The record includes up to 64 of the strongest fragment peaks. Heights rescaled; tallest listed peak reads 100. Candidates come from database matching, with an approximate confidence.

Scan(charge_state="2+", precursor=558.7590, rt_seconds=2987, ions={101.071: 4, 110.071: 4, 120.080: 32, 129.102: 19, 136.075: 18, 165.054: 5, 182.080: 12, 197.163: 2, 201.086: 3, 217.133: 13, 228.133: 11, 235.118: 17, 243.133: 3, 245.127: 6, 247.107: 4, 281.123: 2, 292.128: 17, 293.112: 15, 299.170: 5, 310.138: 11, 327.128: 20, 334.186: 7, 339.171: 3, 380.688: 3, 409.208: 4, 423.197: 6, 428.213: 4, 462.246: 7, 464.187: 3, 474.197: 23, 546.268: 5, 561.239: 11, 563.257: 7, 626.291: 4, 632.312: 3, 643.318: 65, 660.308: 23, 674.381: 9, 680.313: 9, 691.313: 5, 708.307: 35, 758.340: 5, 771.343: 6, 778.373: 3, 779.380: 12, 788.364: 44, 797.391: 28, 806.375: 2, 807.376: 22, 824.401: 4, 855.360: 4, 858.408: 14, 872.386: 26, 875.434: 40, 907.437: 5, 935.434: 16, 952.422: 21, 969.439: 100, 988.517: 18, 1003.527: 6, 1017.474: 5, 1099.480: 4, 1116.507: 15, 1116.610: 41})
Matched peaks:
m/z 182.080: y1
m/z 310.138: y2
m/z 409.208: y3
m/z 546.268: y4
m/z 643.318: y5
m/z 758.340: y6
m/z 872.386: y7
m/z 969.439: y8
m/z 245.127: b2
m/z 474.197: b4
m/z 708.307: b6
m/z 807.376: b7
m/z 935.434: b8
m/z 292.128: y2-H2O
m/z 293.112: y2-NH3
m/z 626.291: y5-NH3
m/z 855.360: y7-NH3
m/z 217.133: a2
m/z 680.313: a6
m/z 779.380: a7
m/z 907.437: a8
m/z 1116.507: prec
m/z 228.133: internal VQ
m/z 235.118: internal PH
m/z 327.128: internal PND
m/z 334.186: internal PHV
m/z 462.246: internal PHVQ
m/z 464.187: internal NDPH
m/z 561.239: internal PNDPH
m/z 660.308: internal PNDPHV
m/z 101.071: imm(Q)
m/z 110.071: imm(H)
m/z 120.080: imm(F)
m/z 136.075: imm(Y)
Ranked matches:
  FPNDPHVQY - very high
PTMs: none; Elemental formula: C52H69N13O15; Mass error: -0.1 ppm; Explained intensity: 65%; Cleavages seen: 8 of 8; From protein: Ras GTPase-activating protein 2 (RASA2, Q15283); Position in protein: 493-501; Measured neutral mass: 1115.503 Da

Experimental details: The sample: organism: Homo sapiens infected with Mycobacterium bovis BCG; strain: THP-1; material: macrophage-like cells (PMA-differentiated); treatment: infection with BCG-GFP; extract: HLA class I-bound peptides (W6/32 immunoprecipitation); fraction: pooled odd HPLC fractions. Which protease was used? None; the peptides were measured undigested. Spectra from Orbitrap Fusion Lumos.